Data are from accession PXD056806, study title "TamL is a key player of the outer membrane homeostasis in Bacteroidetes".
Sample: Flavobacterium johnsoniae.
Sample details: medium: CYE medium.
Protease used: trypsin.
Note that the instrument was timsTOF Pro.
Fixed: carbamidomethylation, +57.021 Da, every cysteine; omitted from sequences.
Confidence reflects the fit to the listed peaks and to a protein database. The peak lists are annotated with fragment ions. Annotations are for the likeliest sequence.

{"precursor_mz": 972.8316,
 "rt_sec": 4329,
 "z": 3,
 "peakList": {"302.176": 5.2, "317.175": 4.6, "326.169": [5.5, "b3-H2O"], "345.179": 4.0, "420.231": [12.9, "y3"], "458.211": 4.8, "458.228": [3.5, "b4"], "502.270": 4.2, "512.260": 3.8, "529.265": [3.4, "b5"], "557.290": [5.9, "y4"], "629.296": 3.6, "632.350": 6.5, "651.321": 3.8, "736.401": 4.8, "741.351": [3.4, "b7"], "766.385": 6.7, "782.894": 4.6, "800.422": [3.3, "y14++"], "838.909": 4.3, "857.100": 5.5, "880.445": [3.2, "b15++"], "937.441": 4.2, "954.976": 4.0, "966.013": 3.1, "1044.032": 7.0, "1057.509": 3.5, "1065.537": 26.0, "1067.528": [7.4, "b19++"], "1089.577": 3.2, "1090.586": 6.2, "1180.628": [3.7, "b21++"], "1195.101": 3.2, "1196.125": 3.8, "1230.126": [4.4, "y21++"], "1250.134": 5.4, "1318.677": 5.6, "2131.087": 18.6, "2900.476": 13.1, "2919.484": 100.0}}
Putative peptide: TELNAPDKYREELTVTGDTILHSWK
Probability: 90%
Modified residues: none
Elemental formula: C129H202N34O43
Intensity explained: 17%
Bonds covered: 8 of 24
Protein: Efflux transporter, outer membrane factor (OMF) lipoprotein, NodT family (SAMN05444388_104360, A0A1M5MYZ2)
Protein positions: 29-53
Stretches of unproven order: T1-N4, P6-D7, K8-E11, E12-V15, T16-T19, S23-K25